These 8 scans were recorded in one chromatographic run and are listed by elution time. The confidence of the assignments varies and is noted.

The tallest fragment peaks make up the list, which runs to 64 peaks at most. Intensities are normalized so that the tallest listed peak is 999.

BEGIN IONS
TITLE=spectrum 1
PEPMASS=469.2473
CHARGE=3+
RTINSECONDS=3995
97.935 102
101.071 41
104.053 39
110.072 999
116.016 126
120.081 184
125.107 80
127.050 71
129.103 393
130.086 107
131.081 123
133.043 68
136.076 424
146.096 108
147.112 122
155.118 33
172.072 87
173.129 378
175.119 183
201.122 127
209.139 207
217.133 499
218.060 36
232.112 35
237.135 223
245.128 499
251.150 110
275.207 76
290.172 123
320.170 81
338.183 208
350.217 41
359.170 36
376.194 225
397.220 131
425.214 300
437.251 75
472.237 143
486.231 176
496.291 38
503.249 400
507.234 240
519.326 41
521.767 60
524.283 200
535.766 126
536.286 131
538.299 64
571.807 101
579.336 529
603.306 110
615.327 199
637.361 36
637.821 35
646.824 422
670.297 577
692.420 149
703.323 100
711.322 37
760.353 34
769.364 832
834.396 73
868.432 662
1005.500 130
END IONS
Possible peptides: none found

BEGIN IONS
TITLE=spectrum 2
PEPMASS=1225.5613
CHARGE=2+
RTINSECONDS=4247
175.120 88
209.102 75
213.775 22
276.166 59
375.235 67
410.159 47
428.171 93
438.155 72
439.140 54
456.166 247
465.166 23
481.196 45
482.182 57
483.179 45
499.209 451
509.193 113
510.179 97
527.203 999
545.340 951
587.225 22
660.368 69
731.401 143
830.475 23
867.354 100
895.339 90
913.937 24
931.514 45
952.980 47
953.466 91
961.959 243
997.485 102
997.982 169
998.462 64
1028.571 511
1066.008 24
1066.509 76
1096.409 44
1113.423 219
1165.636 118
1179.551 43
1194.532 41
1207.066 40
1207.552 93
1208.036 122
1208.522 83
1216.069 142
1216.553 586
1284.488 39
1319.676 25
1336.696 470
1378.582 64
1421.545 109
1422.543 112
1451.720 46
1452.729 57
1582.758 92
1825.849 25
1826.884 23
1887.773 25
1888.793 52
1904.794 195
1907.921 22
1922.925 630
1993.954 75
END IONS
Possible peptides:
1. C(cam)GTHAPGWMDGNHPTVADGIVTR with an M+1 precursor	fairly high
Mods: carbamidomethylation on C1
Assigned peaks: 175.120 -> y1, 209.102 -> HA internal, 276.166 -> y2, 375.235 -> y3, 428.171 -> a4, 438.155 -> b4-H2O, 456.166 -> b4, 499.209 -> a5, 509.193 -> b5-H2O, 527.203 -> b5, 545.340 -> y5, 587.225 -> PGWMD internal, 660.368 -> y6, 731.401 -> y7, 830.475 -> y8, 867.354 -> b8, 931.514 -> y9, 961.959 -> y18++, 997.485 -> y19++, 997.982 -> y19++ M+1, 1028.571 -> y10, 1066.008 -> y20++, 1066.509 -> y20++ M+1, 1113.423 -> b10, 1165.636 -> y11, 1216.553 -> parent-NH3++, 1284.488 -> b12, 1319.676 -> y13-NH3, 1336.696 -> y13, 1421.545 -> b13, 1422.543 -> b13 M+1, 1451.720 -> y14, 1452.729 -> y14 M+1, 1582.758 -> y15, 1825.849 -> y17, 1887.773 -> b18-NH3, 1888.793 -> b18-NH3 M+1, 1904.794 -> b18, 1922.925 -> y18, 1993.954 -> y19

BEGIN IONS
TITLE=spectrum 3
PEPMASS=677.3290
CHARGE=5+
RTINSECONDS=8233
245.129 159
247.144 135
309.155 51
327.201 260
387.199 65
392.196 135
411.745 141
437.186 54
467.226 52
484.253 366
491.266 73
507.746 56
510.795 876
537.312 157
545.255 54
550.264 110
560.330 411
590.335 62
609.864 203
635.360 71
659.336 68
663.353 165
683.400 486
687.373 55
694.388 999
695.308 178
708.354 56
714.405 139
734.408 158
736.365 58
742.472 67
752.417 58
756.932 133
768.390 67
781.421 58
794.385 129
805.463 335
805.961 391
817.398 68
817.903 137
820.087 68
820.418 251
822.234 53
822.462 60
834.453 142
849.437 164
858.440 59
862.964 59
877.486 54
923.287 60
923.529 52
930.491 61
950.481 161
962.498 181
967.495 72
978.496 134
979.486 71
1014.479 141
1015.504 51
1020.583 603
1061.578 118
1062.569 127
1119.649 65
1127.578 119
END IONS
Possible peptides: unassigned

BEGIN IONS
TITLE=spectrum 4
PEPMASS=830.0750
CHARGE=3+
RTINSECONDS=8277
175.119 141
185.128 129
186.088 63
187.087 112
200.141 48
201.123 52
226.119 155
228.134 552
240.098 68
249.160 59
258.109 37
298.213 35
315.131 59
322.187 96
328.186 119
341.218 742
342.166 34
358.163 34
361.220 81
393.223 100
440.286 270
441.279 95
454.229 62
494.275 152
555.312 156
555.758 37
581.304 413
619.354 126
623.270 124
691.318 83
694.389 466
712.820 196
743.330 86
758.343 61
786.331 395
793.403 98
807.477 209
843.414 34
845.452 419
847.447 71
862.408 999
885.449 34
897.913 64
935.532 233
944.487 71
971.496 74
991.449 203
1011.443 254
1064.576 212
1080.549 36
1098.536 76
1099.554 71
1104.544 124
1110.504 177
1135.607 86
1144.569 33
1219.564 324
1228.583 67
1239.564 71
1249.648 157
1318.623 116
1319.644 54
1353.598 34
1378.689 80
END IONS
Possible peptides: no confident match

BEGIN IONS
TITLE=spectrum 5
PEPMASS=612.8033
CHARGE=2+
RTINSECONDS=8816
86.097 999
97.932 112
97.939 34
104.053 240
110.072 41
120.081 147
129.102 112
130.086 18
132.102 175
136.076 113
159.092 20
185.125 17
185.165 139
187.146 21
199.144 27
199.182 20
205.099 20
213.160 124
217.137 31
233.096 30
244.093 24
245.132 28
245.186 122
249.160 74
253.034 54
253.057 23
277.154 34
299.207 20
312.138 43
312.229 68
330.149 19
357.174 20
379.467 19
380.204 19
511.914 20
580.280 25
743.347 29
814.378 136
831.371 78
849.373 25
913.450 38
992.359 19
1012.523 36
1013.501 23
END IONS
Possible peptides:
1. YLENPMTMLL	low
Assigned peaks: 86.097 -> imm. L/I, 104.053 -> imm. M, 132.102 -> y1, 136.076 -> imm. Y, 205.099 -> MT-CO internal, 217.137 -> ML-CO internal, 233.096 -> MT internal, 244.093 -> EN internal, 245.132 -> ML internal, 245.186 -> y2, 249.160 -> a2, 277.154 -> b2, 312.138 -> PMT-H2O internal, 330.149 -> PMT internal, 357.174 -> LEN internal, 831.371 -> b7-H2O, 849.373 -> b7

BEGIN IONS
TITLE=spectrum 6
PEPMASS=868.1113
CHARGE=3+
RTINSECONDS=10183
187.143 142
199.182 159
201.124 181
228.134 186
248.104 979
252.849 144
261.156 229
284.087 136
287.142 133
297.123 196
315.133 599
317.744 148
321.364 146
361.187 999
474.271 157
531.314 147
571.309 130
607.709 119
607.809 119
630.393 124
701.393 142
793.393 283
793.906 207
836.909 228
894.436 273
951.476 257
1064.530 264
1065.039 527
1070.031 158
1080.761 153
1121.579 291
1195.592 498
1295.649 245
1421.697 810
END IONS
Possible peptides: none found

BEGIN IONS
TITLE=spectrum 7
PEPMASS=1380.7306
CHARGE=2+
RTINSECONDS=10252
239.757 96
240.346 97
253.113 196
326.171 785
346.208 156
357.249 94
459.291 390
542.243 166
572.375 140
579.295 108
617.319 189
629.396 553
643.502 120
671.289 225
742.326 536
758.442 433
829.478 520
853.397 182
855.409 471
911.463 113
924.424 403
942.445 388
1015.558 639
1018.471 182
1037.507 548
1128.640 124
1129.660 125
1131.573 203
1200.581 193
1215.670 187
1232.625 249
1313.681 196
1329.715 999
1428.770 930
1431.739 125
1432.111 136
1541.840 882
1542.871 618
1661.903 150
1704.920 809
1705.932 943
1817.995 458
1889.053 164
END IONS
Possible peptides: unidentified

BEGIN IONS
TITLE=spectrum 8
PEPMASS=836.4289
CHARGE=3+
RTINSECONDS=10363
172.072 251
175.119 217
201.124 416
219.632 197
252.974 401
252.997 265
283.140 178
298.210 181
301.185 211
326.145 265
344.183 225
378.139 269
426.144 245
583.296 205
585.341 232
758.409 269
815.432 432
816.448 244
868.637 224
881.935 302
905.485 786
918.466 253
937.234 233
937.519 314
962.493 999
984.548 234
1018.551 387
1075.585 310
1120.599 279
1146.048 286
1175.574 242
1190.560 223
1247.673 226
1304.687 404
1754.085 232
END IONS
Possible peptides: unidentified

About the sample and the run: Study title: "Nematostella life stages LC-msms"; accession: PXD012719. The biological source of the sample is Nematostella vectensis. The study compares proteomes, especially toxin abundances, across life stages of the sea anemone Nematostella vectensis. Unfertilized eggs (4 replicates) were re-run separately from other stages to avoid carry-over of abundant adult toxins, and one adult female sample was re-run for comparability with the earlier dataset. The peptides result from digestion with trypsin. Fragment spectra were generated by HCD and measured on Q Exactive.